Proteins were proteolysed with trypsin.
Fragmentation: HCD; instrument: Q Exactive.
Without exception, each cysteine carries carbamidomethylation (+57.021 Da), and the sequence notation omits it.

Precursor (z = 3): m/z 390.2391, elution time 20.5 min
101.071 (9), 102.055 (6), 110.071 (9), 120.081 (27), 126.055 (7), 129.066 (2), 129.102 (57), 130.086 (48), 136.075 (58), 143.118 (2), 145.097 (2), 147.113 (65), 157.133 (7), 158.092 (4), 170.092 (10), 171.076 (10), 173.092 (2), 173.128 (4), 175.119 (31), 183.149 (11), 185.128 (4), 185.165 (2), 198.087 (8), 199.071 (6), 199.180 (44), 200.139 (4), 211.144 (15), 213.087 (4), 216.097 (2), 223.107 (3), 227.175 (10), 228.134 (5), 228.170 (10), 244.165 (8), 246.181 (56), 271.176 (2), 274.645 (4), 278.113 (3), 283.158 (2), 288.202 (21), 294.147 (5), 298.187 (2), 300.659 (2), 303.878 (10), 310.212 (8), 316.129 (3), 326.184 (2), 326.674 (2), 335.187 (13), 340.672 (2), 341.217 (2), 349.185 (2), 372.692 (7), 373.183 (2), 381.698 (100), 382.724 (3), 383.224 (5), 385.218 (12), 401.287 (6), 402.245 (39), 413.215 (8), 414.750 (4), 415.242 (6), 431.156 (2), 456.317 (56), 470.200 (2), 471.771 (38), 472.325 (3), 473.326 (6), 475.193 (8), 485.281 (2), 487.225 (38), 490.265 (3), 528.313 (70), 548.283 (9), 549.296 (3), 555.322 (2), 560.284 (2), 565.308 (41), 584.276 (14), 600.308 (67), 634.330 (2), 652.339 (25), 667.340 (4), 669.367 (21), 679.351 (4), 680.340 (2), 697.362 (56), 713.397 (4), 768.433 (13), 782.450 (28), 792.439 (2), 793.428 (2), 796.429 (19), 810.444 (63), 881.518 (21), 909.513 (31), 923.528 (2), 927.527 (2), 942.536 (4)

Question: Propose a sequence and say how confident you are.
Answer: {"ILNTRDPIVK": 0.99}

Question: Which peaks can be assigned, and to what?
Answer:
528.313 y9++
147.113 y1
810.444 b7
129.102 y1-H2O
246.181 y2
456.317 y4
130.086 y1-NH3
199.180 a2
487.225 int. NTRD
471.771 y8++
782.450 a7
228.170 y2-H2O
227.175 b2
310.212 int. PIV
414.750 y7++
942.536 y8
713.397 b6
341.217 b3
923.528 b8
792.439 b7-H2O
485.281 int. LNTR
373.183 int. TRD

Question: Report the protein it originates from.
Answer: Armadillo repeat-containing X-linked protein 3 (ARMCX3, Q9UH62), residues 171 to 180.

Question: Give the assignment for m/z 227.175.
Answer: m/z 227.175 corresponds to b2, i.e. the first 2 residues (IL), charge 1+.

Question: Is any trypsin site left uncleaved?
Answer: The chain stayed uncut after R5, which makes 1.

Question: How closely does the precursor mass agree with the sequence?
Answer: Error in ppm: -1.8 (calculated m/z 390.2398).